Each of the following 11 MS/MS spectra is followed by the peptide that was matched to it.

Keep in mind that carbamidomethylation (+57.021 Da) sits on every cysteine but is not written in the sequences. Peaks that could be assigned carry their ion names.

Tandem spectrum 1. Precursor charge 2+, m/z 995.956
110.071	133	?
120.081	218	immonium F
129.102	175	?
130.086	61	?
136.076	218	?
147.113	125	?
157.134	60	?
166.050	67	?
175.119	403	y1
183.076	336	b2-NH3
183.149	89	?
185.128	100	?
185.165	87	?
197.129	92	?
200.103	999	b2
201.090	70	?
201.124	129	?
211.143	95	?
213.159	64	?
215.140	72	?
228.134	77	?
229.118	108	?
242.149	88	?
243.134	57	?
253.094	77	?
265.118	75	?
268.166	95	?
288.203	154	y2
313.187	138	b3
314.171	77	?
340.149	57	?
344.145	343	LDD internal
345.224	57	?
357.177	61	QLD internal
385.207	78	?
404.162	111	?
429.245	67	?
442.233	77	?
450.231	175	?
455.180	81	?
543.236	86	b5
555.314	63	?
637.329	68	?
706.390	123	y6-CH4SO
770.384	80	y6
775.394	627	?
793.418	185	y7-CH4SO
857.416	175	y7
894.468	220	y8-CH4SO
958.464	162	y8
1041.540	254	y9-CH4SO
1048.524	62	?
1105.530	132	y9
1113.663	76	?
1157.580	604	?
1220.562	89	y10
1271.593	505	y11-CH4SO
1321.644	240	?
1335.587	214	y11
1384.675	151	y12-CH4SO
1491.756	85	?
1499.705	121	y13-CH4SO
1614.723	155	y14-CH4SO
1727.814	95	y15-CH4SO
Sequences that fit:
- AQLDDIDDFTSSFTM[Oxidation]IR	99%
Cleavages seen: 11 of 16

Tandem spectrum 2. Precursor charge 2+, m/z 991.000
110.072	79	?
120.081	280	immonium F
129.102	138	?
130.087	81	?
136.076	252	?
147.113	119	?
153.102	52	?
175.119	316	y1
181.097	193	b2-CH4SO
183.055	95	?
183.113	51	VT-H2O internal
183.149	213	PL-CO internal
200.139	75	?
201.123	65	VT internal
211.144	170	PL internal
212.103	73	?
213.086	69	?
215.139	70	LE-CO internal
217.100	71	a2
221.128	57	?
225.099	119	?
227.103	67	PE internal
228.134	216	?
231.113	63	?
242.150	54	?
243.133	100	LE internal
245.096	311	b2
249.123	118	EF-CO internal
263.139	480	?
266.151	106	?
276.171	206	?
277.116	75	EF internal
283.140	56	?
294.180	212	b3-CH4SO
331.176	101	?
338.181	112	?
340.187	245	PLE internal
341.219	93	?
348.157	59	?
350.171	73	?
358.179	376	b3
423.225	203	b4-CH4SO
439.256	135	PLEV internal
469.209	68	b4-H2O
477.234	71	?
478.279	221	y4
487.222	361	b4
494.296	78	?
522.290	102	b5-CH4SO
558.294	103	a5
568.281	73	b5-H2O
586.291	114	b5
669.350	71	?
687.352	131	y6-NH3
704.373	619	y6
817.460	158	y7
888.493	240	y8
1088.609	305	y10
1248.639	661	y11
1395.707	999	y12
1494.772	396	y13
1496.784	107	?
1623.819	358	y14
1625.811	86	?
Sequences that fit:
- M[Oxidation]PLEVFCVTALPEFGVR	99%
Cleavages seen: 11 of 16

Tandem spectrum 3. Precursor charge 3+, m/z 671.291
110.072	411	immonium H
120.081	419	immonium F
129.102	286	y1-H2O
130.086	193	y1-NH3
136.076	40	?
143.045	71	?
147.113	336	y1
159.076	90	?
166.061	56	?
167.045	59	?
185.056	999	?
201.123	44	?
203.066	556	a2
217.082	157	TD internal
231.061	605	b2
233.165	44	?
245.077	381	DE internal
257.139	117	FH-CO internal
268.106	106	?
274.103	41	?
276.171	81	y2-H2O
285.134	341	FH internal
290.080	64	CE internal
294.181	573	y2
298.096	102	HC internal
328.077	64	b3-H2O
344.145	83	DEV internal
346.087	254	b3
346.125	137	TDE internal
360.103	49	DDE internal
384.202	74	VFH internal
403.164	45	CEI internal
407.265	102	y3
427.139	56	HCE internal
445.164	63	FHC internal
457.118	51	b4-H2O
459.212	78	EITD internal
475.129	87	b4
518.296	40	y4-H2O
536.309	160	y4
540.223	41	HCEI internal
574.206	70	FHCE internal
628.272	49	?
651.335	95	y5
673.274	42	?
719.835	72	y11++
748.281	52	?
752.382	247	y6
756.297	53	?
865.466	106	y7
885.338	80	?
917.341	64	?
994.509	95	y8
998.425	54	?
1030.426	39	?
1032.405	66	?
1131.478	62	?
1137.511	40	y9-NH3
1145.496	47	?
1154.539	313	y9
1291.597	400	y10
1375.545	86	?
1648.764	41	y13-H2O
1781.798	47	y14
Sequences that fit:
- DDDEVFHCEITDEIFK	99%
Cleavages seen: 14 of 15

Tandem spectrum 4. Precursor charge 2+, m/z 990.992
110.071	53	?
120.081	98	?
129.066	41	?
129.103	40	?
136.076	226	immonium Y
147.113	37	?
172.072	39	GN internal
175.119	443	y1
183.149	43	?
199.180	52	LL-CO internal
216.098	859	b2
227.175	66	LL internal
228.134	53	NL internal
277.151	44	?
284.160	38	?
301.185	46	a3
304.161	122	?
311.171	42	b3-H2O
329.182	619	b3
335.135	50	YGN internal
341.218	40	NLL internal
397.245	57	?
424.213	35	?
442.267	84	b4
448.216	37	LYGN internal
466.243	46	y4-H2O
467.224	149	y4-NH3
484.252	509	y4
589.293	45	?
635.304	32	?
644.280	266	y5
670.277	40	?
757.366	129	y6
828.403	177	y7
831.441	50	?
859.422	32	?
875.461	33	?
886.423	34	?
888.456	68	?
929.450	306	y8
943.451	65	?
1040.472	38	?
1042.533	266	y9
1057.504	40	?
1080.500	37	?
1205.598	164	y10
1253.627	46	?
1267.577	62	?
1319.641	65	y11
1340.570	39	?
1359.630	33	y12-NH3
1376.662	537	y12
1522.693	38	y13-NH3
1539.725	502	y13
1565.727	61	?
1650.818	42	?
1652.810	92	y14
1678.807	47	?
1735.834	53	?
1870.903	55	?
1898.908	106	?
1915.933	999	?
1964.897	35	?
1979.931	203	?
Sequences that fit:
- TNLLYGNYLTALCPPDR	99%
Cleavages seen: 13 of 16

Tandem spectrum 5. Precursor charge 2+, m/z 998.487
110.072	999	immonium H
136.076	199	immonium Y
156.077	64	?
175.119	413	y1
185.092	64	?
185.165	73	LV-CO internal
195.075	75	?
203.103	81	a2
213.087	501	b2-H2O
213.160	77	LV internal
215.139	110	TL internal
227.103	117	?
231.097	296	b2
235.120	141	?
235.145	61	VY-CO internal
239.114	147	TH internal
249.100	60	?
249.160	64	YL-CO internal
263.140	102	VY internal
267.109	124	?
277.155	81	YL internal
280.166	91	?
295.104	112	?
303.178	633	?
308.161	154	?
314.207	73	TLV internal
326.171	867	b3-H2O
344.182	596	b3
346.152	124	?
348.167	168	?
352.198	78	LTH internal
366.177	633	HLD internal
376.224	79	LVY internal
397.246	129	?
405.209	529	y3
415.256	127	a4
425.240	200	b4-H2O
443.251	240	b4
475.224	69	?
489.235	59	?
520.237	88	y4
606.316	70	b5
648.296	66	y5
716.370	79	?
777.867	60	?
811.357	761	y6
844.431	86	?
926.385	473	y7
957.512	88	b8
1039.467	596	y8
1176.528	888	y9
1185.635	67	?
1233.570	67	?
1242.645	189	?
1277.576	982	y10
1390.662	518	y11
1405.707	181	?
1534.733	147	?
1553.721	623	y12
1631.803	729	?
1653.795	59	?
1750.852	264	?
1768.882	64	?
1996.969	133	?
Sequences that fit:
- ETLVYLTHLDYQDTER	99%
Cleavages seen: 13 of 15

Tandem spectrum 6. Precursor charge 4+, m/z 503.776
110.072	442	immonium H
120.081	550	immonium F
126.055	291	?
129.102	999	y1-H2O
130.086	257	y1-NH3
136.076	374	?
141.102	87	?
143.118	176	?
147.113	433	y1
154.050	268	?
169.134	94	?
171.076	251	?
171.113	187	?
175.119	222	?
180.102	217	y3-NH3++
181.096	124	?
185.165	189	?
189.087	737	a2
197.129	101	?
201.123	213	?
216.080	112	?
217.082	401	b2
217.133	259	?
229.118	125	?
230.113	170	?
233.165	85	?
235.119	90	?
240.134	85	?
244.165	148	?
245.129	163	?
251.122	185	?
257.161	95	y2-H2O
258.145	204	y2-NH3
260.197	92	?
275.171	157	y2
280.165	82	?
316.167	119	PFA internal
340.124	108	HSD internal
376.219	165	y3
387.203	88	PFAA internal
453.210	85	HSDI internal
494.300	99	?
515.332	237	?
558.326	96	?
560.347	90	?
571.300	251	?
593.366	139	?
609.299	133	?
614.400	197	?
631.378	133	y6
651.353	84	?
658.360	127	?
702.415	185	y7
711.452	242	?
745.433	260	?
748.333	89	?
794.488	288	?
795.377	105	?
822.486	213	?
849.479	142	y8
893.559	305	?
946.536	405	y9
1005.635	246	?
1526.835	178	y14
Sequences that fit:
- SEVAVHSDIKPFAAALTQK	99%
Cleavages seen: 9 of 18

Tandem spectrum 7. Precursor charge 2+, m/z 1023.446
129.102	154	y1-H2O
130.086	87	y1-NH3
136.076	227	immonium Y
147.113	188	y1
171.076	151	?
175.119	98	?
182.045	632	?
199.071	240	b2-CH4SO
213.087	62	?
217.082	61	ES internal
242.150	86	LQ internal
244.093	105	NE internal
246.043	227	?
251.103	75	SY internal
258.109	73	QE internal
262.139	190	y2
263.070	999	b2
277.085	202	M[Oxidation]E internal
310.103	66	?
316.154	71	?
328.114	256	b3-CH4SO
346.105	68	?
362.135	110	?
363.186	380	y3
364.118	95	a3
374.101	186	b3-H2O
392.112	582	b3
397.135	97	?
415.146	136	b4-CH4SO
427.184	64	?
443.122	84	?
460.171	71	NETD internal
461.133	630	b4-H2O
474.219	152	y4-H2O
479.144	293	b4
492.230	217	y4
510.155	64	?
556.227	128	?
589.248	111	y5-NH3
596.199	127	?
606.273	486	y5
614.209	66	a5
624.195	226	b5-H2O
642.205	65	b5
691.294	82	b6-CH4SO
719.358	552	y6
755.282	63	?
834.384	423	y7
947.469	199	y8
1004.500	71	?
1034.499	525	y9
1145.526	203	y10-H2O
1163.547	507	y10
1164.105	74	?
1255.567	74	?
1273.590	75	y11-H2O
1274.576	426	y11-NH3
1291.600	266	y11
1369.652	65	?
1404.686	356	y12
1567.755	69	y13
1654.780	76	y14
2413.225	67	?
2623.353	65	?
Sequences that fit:
- DM[Oxidation]ESYLQESLDLNETDK	99%
Cleavages seen: 15 of 16

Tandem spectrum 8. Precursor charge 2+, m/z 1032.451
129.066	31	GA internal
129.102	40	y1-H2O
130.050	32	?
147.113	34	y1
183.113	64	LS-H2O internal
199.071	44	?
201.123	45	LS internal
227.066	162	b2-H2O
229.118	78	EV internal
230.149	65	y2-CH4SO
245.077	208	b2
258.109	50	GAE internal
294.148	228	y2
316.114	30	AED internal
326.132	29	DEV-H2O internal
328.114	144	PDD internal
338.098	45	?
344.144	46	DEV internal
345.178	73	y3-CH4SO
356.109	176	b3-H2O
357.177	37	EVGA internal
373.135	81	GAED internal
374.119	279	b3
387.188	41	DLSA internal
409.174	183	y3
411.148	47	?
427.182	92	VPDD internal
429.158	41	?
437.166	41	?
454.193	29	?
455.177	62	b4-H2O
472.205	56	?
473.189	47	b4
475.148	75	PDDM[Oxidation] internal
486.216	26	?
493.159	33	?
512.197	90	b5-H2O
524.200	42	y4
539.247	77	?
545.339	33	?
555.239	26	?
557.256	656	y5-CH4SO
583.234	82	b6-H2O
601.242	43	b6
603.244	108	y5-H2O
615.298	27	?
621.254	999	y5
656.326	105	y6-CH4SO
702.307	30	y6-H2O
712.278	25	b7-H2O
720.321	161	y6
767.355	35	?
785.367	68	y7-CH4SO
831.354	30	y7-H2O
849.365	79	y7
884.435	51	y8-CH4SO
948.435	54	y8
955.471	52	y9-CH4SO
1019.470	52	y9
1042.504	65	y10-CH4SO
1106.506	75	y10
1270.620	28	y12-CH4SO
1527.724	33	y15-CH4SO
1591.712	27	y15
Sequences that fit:
- EDEVGAEDLSAVEVPDDM[Oxidation]K	99%
Cleavages seen: 14 of 18
From protein: Protein HGH1 homolog (LOC118280976, A0A9R0DJQ3)

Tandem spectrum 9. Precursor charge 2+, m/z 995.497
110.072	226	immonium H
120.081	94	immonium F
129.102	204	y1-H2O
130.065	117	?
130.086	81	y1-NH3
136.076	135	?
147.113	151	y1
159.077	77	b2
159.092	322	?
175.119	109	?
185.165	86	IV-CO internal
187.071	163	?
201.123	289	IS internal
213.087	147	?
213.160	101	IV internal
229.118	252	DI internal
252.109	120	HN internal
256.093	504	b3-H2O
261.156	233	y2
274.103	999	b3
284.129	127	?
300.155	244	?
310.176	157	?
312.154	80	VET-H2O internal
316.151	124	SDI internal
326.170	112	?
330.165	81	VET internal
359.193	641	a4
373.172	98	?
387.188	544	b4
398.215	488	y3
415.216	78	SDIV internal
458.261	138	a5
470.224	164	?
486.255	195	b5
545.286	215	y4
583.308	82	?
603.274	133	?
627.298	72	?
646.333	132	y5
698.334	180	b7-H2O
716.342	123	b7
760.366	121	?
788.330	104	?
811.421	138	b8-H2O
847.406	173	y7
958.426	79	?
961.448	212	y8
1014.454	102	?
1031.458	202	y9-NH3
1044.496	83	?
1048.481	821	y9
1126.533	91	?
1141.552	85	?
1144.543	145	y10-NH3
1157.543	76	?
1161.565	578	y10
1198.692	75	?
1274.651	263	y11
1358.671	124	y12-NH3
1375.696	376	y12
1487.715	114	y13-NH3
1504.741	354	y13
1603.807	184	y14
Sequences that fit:
- ASDIVETLISNSNTFHNK	99%
Cleavages seen: 15 of 17
From protein: tRNA (adenine(58)-N(1))-methyltransferase non-catalytic subunit TRM6 (LOC118263115, A0A9R0CVN9)

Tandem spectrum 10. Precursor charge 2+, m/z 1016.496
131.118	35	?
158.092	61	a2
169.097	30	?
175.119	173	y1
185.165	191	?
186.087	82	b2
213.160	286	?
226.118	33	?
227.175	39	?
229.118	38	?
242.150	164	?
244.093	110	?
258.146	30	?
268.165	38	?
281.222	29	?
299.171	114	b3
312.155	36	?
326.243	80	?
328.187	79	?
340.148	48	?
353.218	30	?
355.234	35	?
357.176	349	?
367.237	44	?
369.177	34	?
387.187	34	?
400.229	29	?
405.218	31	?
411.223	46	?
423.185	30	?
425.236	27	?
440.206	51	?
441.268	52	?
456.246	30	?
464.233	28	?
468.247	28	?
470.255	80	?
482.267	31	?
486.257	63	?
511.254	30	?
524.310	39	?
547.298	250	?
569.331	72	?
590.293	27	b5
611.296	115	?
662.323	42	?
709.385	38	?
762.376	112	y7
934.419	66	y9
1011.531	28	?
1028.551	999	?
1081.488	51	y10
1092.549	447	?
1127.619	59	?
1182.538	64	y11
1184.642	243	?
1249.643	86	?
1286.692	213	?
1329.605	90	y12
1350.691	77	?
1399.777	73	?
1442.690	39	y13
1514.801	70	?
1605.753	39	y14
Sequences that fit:
- NALQYLFTFGDTSANVDR	99%
Cleavages seen: 10 of 17

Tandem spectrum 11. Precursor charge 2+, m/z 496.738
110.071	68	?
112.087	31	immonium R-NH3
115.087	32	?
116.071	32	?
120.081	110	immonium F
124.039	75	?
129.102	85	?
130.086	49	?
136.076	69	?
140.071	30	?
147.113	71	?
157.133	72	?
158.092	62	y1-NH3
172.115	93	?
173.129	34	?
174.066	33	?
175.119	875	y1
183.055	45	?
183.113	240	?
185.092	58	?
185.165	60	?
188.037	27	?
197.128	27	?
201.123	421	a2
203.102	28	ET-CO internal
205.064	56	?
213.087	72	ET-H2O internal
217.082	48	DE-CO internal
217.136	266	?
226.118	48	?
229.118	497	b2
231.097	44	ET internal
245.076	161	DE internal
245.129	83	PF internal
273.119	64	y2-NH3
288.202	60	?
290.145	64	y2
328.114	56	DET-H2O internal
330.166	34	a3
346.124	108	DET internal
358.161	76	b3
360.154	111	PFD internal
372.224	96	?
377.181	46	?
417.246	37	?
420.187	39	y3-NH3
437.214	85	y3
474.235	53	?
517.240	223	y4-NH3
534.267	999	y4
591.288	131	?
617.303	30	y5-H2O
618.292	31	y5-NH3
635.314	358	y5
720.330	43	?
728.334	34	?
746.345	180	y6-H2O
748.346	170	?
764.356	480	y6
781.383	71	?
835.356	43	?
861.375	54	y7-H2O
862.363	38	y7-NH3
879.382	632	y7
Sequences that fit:
- IDETPFDR	99%
Cleavages seen: 7 of 7

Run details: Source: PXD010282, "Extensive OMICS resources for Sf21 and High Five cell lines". Species in the dataset: Spodoptera frugiperda and Trichoplusia ni. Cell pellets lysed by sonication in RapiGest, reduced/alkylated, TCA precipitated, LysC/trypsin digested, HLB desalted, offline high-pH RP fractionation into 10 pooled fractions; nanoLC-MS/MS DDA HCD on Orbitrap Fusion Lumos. enzyme=trypsin. Processing: isotope clusters collapsed and converted to charge 1; other peaks left as measured.